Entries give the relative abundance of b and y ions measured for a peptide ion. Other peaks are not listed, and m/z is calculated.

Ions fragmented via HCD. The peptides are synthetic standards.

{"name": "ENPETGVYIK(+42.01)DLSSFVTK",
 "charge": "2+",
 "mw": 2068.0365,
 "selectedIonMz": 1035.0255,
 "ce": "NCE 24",
 "masses": [913.483, 1342.725, 1066.578, 1498.815, 1179.662, 727.326, 896.472, 1599.863, 668.361, 248.160, 890.389, 581.329, 244.093, 347.229, 1441.794, 470.188, 571.236, 781.445, 1003.473, 494.297, 628.257, 147.113, 1173.579, 800.435, 341.146],
 "heights": [100, 55, 30, 25, 23, 21, 21, 20, 12, 11, 11, 10, 9, 8, 8, 7, 7, 7, 7, 5, 5, 4, 4, 2, 1],
 "ann": ["y16²⁺", "y11", "y9", "y13", "y10", "b7", "y8", "y14", "y6", "y2", "b8", "y5", "b2", "y3", "y12", "b4", "b5", "y7", "b9", "y4", "b6", "y1", "b10", "y14²⁺", "b3"]}

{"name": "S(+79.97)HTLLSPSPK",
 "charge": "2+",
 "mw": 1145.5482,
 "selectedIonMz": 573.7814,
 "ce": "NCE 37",
 "masses": [244.166, 428.250, 515.282, 842.498, 147.113, 305.065, 741.451, 628.366, 331.198, 406.112, 519.196, 632.280, 490.282],
 "heights": [100, 19, 19, 18, 16, 14, 14, 12, 10, 5, 3, 2, 1],
 "ann": ["y2", "y4", "y5", "y8", "y1", "b2", "y7", "y6", "y3", "b3", "b4", "b5", "y9²⁺"]}

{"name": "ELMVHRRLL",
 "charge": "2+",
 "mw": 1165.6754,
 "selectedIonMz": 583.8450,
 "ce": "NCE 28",
 "masses": [922.504, 245.186, 132.102, 924.556, 243.134, 1035.588],
 "heights": [100, 49, 46, 31, 24, 17],
 "ann": ["b7", "y2", "y1", "y7", "b2", "b8"]}

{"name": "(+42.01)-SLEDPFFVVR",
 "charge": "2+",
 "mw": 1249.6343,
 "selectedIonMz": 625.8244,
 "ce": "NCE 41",
 "masses": [764.445, 175.119, 243.134, 520.324, 667.393, 879.472, 274.187, 373.256, 1008.515, 382.726, 372.177],
 "heights": [100, 22, 16, 14, 11, 11, 10, 8, 6, 3, 2],
 "ann": ["y6", "y1", "b2", "y4", "y5", "y7", "y2", "y3", "y8", "y6²⁺", "b3"]}

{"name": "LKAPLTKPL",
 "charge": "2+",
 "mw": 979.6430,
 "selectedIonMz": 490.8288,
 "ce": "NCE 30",
 "masses": [668.434, 739.471, 242.186, 229.155, 313.223, 434.287, 334.721, 132.102, 752.503, 357.250, 458.297, 370.239, 867.566, 571.381, 624.408, 425.281, 523.360],
 "heights": [100, 81, 79, 57, 51, 20, 19, 14, 13, 12, 10, 6, 5, 4, 4, 2, 2],
 "ann": ["y6", "y7", "b2", "y2", "b3", "y8²⁺", "y6²⁺", "y1", "b7", "y3", "y4", "y7²⁺", "y8", "y5", "b6", "b8²⁺", "b5"]}

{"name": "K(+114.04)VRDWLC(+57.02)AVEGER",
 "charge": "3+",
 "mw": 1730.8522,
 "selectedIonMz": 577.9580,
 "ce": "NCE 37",
 "masses": [820.362, 660.331, 490.226, 589.294, 361.183, 799.421, 175.119, 613.342, 912.505, 400.214, 456.756, 695.830, 536.771, 933.446, 745.364, 1143.573, 1072.536, 181.095, 304.162, 410.685, 295.151, 307.174, 342.214, 1119.525],
 "heights": [100, 93, 86, 75, 58, 54, 36, 36, 34, 13, 11, 9, 6, 6, 5, 5, 4, 3, 3, 3, 2, 2, 2, 2],
 "ann": ["y7", "y6", "y4", "y5", "y3", "b5", "y1", "b4", "b6", "b5²⁺", "b6²⁺", "y11²⁺", "b7²⁺", "y8", "y12²⁺", "b8", "b7", "y3²⁺", "y2", "y7²⁺", "y5²⁺", "b4²⁺", "b2", "y9"]}

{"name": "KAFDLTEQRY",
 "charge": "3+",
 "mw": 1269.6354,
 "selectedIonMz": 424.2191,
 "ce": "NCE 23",
 "masses": [595.283, 575.319, 466.241, 462.235, 696.331, 348.669, 182.081, 467.237, 676.366, 338.182, 338.687, 545.288, 298.145, 347.208, 233.624, 405.211, 805.409],
 "heights": [100, 73, 69, 55, 32, 17, 13, 13, 11, 8, 5, 5, 4, 3, 1, 1, 1],
 "ann": ["y4", "b5", "y3", "b4", "y5", "y5²⁺", "y1", "b8²⁺", "b6", "y2", "b6²⁺", "b9²⁺", "y4²⁺", "b3", "y3²⁺", "y6²⁺", "b7"]}

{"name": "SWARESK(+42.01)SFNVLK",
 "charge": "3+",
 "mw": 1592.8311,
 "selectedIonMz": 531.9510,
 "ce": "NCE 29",
 "masses": [660.867, 274.119, 707.409, 753.907, 625.349, 147.113, 260.197, 620.377, 473.308, 667.828, 717.331, 444.222, 630.299, 887.437],
 "heights": [100, 10, 10, 8, 5, 4, 4, 3, 2, 2, 2, 1, 1, 1],
 "ann": ["y11²⁺", "b2", "y6", "y12²⁺", "y10²⁺", "y1", "y2", "y5", "y4", "b11²⁺", "b6", "b7²⁺", "b5", "b7"]}